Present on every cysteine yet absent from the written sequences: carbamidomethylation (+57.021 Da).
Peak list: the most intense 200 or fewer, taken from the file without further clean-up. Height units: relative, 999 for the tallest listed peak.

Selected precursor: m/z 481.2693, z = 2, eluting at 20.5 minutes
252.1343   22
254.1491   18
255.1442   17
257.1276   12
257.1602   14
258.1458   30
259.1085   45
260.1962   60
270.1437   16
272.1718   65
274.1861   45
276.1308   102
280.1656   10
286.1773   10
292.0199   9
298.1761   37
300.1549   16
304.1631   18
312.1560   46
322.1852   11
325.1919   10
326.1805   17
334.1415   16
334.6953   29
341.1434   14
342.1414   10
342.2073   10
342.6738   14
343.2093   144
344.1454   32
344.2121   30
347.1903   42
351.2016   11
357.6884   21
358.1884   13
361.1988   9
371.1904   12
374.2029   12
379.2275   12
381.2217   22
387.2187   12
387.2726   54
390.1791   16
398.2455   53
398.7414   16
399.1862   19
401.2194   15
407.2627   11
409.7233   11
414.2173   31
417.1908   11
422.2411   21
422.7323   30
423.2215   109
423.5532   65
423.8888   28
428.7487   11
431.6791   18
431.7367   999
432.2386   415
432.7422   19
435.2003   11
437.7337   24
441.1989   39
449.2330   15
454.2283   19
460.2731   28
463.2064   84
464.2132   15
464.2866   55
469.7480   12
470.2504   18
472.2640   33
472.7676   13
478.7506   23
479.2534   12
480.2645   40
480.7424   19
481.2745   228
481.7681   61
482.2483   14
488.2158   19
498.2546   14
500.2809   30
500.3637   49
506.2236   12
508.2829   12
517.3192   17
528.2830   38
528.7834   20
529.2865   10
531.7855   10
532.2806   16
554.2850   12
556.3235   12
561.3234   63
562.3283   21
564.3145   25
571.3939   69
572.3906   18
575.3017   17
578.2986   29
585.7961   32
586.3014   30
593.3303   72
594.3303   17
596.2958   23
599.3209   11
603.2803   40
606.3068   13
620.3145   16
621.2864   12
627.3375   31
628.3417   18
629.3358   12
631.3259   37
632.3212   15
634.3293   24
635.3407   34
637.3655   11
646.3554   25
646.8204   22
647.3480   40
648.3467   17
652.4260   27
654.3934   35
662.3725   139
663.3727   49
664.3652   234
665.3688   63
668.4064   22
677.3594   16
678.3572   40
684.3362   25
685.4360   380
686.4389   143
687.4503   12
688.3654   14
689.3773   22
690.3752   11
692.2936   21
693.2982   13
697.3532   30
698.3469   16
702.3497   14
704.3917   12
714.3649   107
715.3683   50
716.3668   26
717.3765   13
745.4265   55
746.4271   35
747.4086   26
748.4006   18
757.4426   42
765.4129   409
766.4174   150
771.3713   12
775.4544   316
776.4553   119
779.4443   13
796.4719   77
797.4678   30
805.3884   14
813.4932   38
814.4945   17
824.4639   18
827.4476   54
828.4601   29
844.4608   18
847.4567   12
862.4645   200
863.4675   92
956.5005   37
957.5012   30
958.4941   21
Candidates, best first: {"VPTAEGFLK": "99%"}
Modified residues: none
Elemental formula: C45H72N10O13
Calculated mass: 960.5280 Da
Mass error: -4.1 ppm
Explained intensity: 42%
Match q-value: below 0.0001
Source protein: Amidohydrolase (BHS09_00415, A0AAE6FUJ5)
Protein positions: 49-57
Species: Myxococcus xanthus
Stretches of unproven order: L8-K9
Fragment assignments:
431.7367 y8^2+
432.2386 y8^2+ isotope
765.4129 y7
664.3652 y6
481.2745 precursor^2+
862.4645 y8
766.4174 y7 isotope
423.2215 y8-NH3^2+
863.4675 y8 isotope
593.3303 y5
665.3688 y6 isotope
260.1962 y2
464.2866 y4
603.2803 int(PTAEGF)
298.1761 b3
472.2640 precursor-H2O^2+
422.7323 y8-H2O^2+
747.4086 y7-H2O
646.3554 y6-H2O
684.3362 b7-H2O
432.7422 y8^2+ 2nd isotope
399.1862 int(PTAE)
844.4608 y8-H2O
594.3303 y5 isotope
334.1415 int(EGF)
702.3497 b7
498.2546 b5
472.7676 precursor-H2O^2+ isotope
374.2029 y7-H2O^2+
407.2627 y3
351.2016 b4-H2O
280.1656 b3-H2O
Likely co-fragmented peptide: ATPDVEISFHPAR, 3+, precursor 480.58. Ions: b3 270.1437, y3 343.2093, y4 480.2645, y5 627.3375, y6 714.3649, y7 827.4476

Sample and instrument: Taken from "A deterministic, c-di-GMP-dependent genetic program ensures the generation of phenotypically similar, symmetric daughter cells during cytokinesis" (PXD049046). Sample origin: Myxococcus xanthus. Sample conditions: material: cells; treatment: biotin 100 µM and cephalexin 35 µg/ml; time: 4 h; medium: 1% CTT liquid medium; extract: streptavidin enrichment of biotinylated proteins, on-bead tryptic digest. Cleaved with trypsin. Mass spectrometer: Orbitrap Exploris 480. Fragmentation method: HCD.